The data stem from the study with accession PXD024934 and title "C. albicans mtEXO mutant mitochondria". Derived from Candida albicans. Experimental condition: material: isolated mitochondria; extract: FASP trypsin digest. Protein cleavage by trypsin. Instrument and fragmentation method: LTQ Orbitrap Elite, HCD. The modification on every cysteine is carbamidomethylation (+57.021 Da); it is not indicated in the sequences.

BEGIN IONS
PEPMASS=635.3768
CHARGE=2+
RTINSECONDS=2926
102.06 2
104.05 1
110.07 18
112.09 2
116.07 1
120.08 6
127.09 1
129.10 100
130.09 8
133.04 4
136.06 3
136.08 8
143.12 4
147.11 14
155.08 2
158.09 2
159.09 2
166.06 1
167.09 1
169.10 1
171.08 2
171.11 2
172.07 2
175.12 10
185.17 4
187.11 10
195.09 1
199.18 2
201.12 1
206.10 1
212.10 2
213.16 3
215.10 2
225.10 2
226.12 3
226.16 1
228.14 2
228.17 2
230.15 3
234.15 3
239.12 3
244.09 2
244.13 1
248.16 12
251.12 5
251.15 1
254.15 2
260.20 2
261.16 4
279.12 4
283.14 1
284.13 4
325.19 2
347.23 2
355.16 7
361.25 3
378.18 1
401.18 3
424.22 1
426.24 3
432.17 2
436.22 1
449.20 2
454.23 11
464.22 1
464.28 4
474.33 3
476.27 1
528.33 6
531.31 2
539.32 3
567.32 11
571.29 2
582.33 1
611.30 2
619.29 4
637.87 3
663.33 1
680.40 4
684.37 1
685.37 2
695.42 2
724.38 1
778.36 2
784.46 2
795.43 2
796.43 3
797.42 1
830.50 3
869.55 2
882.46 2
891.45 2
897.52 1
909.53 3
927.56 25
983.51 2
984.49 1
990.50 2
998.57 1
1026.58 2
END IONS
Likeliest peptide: DVKPGEAVIITK (confident)
PTMs: none
Intensity explained: 54%
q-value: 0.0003
Neutral mass: 1268.739 Da
Residues the ladder does not order: D1-V2, G5-V8
Annotation: y1-H2O at 129.10, y9 at 927.56, y1 at 147.11, y2 at 248.16, internal PGEAVI at 567.32, internal PGEAV at 454.23, a2 at 187.11, y1-NH3 at 130.09, internal PGEA at 355.16, y10 2+ at 528.33, y9 2+ at 464.28, internal PGE at 284.13, b8 at 796.43, y3 at 361.25, y4 at 474.33, y8 at 830.50, y2-H2O at 230.15, immonium E at 102.06, b3-H2O at 325.19, b2 at 215.10